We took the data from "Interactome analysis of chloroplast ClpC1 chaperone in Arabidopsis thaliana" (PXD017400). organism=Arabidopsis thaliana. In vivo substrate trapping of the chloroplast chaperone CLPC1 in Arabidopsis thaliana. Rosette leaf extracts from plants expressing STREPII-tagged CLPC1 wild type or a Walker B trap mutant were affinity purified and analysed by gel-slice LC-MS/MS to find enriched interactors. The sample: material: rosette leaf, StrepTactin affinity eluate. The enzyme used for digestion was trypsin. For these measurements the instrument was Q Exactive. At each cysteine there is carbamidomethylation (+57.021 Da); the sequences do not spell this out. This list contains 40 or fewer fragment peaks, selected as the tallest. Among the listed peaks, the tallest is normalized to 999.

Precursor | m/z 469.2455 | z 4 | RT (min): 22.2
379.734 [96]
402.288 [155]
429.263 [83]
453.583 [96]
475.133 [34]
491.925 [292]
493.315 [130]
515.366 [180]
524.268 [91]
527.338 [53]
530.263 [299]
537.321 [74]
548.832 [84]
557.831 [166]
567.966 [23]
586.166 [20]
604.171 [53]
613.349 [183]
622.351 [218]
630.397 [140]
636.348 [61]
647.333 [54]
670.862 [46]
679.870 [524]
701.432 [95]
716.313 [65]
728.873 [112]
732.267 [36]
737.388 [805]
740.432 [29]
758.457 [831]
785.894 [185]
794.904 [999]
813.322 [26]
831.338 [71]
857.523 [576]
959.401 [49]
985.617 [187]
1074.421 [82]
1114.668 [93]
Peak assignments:
m/z 402.288: y3
m/z 515.366: y4
m/z 630.397: y5
m/z 701.432: y6
m/z 758.457: y7
m/z 379.734: y7(2+)
m/z 857.523: y8
m/z 429.263: y8(2+)
m/z 985.617: y9
m/z 493.315: y9(2+)
m/z 1114.668: y10
m/z 557.831: y10(2+)
m/z 622.351: y11(2+)
m/z 679.870: y12(2+)
m/z 453.583: y12(3+)
m/z 737.388: y13(2+)
m/z 491.925: y13(3+)
m/z 794.904: y14(2+)
m/z 530.263: y14(3+)
m/z 567.966: y15(3+)
m/z 740.432: y7-H2O
m/z 548.832: y10-H2O(2+)
m/z 613.349: y11-H2O(2+)
m/z 670.862: y12-H2O(2+)
m/z 728.873: y13-NH3(2+)
m/z 785.894: y14-H2O(2+)
m/z 475.133: int(DN(deam)DE)
Rank 1: ATLDN(deam)DEEKVGADIVKR 0.98
Chemical formula: C78H132N22O31 | Monoisotopic mass: 1872.9429 Da | Precursor error: +5.3 ppm | Share of listed intensity explained: 90% | Protein: Chaperonin 60 subunit beta 1, chloroplastic (CPN60B1, P21240) | Residues: 485-501 | Species: Arabidopsis thaliana | Neutral mass: 1872.953 Da | Residues whose order the peaks leave open: A1-T2, V15-R17